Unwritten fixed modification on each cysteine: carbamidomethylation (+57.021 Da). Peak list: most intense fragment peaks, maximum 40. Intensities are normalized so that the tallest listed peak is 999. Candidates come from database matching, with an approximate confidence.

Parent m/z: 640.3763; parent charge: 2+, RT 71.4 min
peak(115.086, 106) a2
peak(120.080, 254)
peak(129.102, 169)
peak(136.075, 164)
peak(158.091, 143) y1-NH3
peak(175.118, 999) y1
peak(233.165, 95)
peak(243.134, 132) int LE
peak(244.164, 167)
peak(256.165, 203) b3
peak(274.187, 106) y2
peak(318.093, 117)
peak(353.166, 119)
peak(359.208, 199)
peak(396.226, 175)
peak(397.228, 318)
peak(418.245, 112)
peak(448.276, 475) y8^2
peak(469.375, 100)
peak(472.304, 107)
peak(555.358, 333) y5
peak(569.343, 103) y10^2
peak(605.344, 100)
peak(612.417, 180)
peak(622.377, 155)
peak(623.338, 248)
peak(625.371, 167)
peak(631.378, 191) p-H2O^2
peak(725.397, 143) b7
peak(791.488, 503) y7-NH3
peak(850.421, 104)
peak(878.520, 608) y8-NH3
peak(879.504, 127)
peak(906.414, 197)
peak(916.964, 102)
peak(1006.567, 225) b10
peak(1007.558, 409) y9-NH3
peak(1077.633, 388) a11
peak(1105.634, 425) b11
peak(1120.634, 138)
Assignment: AALESPRPALVR
Confidence: high, 99%
Runners-up: none
Mods: none; Formula: C56H98N18O16; Error: -2.2 ppm; Protein: Na(+)/H(+) exchange regulatory cofactor NHE-RF1 (NHERF1, O14745); Neutral mass: 1278.738 Da; Order taken from the database: S5-R7, P8-L10

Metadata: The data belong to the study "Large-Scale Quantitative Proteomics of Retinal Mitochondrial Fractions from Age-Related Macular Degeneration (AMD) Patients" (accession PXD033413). Derived from Homo sapiens. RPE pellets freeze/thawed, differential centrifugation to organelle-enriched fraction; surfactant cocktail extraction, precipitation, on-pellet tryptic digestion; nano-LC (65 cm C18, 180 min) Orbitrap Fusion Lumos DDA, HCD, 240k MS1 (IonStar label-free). Proteins were proteolysed with trypsin. Acquisition was done on Orbitrap Fusion Lumos.